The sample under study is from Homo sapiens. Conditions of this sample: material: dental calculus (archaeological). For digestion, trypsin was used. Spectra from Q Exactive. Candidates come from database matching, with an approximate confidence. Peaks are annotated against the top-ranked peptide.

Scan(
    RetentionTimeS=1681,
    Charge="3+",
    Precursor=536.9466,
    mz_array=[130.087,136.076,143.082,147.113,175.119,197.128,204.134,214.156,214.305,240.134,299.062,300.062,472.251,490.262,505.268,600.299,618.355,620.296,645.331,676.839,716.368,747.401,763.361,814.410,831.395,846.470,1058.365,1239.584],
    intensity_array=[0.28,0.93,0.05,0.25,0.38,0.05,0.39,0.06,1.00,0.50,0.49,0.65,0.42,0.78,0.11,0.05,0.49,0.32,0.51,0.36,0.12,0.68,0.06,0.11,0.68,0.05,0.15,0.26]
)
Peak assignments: y1-NH3 130.087 | Imm-Y 136.076 | y1 147.113 | y2 204.134 | b2-NH3 240.134 | y5-H2O 472.251 | y5 490.262 | y9(2+) 505.268 | b5 600.299 | y6 618.355 | y11(2+) 620.296 | y12(2+) 676.839 | y7 747.401 | b6 763.361 | y8 846.470 | y11 1239.584
Interpretation: KQIN[Deamidated]DYVEKGTQGK
Chance of being right: 98%
Precursor error: +1.5 ppm; Share of listed intensity explained: 58%; Bond coverage: 9 of 13; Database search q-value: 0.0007; Taxon: Homo sapiens; Order taken from the database: K1-Q2, N4-D5, G10-Q12